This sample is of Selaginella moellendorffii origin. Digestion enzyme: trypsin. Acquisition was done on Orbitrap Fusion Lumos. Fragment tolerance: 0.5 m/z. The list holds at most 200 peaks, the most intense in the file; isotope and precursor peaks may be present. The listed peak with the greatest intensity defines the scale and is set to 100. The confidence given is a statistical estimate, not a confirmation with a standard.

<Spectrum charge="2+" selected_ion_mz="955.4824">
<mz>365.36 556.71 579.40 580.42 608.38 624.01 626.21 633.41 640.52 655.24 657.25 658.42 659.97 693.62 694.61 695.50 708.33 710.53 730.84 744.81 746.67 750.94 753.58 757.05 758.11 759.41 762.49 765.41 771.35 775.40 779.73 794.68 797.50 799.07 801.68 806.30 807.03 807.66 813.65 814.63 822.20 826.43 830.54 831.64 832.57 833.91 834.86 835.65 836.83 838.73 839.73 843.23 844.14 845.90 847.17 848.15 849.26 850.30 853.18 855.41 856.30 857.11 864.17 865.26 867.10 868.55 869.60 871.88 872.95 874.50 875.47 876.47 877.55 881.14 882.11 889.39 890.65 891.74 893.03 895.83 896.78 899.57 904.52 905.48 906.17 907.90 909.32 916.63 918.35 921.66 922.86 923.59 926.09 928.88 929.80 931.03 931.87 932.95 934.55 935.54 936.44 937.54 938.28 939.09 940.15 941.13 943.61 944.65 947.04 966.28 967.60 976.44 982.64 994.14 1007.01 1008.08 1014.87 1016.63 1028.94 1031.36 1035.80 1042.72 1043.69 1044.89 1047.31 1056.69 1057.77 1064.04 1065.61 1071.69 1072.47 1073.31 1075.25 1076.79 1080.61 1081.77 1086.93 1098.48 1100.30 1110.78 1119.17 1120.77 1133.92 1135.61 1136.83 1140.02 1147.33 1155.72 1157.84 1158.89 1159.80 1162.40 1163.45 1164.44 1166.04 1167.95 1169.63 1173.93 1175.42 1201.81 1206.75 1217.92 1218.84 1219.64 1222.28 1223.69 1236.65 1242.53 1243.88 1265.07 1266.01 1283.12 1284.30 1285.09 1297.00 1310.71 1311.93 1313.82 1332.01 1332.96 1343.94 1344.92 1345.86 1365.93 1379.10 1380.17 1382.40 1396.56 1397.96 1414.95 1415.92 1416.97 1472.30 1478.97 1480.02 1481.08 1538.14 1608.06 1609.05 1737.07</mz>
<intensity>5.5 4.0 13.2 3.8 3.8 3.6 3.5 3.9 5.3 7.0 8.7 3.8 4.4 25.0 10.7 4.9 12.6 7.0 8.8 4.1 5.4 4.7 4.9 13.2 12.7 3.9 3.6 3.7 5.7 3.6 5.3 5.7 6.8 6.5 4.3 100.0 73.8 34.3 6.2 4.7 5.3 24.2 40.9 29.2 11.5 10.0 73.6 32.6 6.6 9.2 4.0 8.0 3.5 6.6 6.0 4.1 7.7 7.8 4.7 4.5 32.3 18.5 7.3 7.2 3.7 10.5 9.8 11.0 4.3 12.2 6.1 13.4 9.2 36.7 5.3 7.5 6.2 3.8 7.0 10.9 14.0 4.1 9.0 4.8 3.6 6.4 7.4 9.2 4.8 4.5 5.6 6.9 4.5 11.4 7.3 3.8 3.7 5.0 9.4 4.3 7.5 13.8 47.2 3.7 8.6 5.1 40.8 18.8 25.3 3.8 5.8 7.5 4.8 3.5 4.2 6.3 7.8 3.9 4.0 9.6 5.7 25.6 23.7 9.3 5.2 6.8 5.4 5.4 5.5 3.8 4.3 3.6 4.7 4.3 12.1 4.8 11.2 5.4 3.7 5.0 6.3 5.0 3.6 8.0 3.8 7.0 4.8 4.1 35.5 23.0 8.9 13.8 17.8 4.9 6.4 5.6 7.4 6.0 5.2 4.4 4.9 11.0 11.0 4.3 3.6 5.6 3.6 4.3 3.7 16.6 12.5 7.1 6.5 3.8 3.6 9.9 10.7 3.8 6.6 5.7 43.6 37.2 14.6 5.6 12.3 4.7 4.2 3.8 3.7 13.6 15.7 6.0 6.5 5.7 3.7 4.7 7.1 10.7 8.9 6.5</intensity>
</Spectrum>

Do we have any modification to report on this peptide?
No modifications to list.

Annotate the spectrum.
806.30 y13^2; 834.86 y14^2; 1343.94 y10; 830.54 y6; 943.61 y7; 1344.92 y10+i; 1157.84 y9; 1042.72 y8; 693.62 y5; 1158.89 y9+i; 944.65 y7+i; 1414.95 y11; 579.40 y4; 708.33 y11^2; 1080.61 b10; 1217.92 b11; 694.61 y5+i; 1608.06 b14; 868.55 b8; 1609.05 b14+i; 1332.01 b12; 967.60 b9; 1478.97 b13; 1332.96 b12+i; 753.58 b7; 1081.77 b10+i; 1313.82 b12-H2O; 580.42 y4+i; 1480.02 b13+i

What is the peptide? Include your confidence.
LEGPVAWDVLHNFEQR (prob. 99%)

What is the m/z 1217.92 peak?
m/z 1217.92 is identified as b11, representing the first 11 residues (LEGPVAWDVLH), charge 1+.

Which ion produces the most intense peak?
Peak m/z 806.30 -> y13^2: the last 13 residues (PVAWDVLHNFEQR), charge 2+.

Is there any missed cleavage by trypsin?
No missed cleavages.